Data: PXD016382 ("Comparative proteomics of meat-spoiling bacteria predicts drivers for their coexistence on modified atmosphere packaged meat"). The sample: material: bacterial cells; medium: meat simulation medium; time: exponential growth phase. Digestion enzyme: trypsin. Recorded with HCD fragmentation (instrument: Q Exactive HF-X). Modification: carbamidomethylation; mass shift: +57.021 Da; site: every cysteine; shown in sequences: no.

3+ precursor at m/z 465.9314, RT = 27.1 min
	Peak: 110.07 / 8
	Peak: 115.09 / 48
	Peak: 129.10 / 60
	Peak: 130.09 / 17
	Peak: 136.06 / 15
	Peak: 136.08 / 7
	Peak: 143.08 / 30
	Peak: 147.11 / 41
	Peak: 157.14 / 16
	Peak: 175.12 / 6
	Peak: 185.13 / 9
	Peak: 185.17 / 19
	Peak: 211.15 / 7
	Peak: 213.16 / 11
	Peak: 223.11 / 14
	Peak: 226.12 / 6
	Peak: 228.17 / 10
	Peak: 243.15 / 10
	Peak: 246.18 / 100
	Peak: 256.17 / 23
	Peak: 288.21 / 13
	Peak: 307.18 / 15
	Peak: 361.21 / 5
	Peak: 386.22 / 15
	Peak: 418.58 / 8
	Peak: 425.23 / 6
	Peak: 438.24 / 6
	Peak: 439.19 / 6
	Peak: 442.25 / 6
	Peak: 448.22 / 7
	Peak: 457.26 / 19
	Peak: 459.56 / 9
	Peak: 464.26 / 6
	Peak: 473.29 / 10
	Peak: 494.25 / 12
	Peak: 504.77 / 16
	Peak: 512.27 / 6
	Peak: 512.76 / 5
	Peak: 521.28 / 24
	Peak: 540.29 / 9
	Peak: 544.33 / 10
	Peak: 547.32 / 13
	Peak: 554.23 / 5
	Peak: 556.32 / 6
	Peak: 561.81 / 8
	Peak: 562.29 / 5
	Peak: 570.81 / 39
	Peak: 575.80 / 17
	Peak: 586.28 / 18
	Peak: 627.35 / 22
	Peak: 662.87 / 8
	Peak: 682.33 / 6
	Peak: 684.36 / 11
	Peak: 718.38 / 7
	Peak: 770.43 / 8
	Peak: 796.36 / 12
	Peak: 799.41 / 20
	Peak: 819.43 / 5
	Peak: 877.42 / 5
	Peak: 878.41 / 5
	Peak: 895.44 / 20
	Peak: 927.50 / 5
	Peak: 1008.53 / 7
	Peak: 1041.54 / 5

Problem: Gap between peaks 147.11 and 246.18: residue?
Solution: Observed difference: 99.07. Matching residue: valine (V). Residue mass: 99.07.

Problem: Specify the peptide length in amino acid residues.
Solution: 13 residues in total.

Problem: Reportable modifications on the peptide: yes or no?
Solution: No, there is none to report.

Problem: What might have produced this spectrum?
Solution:
* AAIVNKDHSVDVK (confidence 99%)

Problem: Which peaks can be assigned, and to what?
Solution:
m/z 147.11: y1+
m/z 246.18: y2+
m/z 361.21: y3+
m/z 547.32: y5+
m/z 799.41: y7+
m/z 927.50: y8+
m/z 464.26: y8++
m/z 1041.54: y9+
m/z 521.28: y9++
m/z 570.81: y10++
m/z 627.35: y11++
m/z 418.58: y11+++
m/z 662.87: y12++
m/z 442.25: y12+++
m/z 143.08: b2+
m/z 256.17: b3+
m/z 575.80: b11++
m/z 129.10: y1-H2O+
m/z 130.09: y1-NH3+
m/z 512.27: y9-H2O++
m/z 512.76: y9-NH3++
m/z 561.81: y10-H2O++
m/z 115.09: a2+
m/z 228.17: a3+
m/z 157.14: AI-CO internal
m/z 185.13: AI internal
m/z 185.17: IV-CO internal
m/z 213.16: IV internal
m/z 243.15: NK internal
m/z 110.07: immonium H